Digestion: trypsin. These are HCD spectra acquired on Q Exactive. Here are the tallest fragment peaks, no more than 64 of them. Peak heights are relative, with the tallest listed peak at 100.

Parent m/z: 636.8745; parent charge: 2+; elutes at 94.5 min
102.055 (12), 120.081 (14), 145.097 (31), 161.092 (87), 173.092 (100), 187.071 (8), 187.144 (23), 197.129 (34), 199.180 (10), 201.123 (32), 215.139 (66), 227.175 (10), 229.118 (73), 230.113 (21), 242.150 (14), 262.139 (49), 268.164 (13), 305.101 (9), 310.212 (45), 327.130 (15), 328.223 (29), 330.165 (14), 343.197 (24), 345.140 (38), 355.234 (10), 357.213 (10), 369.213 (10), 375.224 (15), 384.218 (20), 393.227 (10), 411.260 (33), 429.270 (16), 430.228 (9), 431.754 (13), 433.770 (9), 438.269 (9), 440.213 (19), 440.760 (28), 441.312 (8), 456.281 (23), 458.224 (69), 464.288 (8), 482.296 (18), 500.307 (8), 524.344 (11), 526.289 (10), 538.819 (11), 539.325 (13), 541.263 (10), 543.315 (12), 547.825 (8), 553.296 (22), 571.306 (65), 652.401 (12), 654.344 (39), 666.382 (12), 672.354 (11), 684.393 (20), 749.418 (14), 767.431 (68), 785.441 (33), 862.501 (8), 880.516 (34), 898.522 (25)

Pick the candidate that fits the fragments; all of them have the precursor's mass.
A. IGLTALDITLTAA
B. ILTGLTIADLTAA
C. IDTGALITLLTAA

It is C, IDTGALITLLTAA. Matching b and y ions: 6 for A, 6 for B and 10 for C.

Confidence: firm, 99%
Annotation: internal TA-CO at 145.10; y(2) at 161.09; internal TA at 173.09; internal IT-CO at 187.14; internal IT-H2O at 197.13; internal LI-CO at 199.18; a(2) at 201.12; internal IT at 215.14; internal LI at 227.18; b(2) at 229.12; internal TGA at 230.11; internal GAL at 242.15; y(3) at 262.14; internal LIT-H2O at 310.21; internal LIT at 328.22; b(3) at 330.17; internal TGAL at 343.20; internal DTGA at 345.14; internal GALI at 355.23; y(4)-H2O at 357.21; y(4) at 375.22; internal TLLT at 429.27; a(5) at 430.23; b(5)-H2O at 440.21; b(5) at 458.22; a(6) at 543.32; b(6)-H2O at 553.30; b(6) at 571.31; b(7)-H2O at 666.38; b(7) at 684.39; b(8)-H2O at 767.43; b(8) at 785.44; b(9)-H2O at 880.52; b(9) at 898.52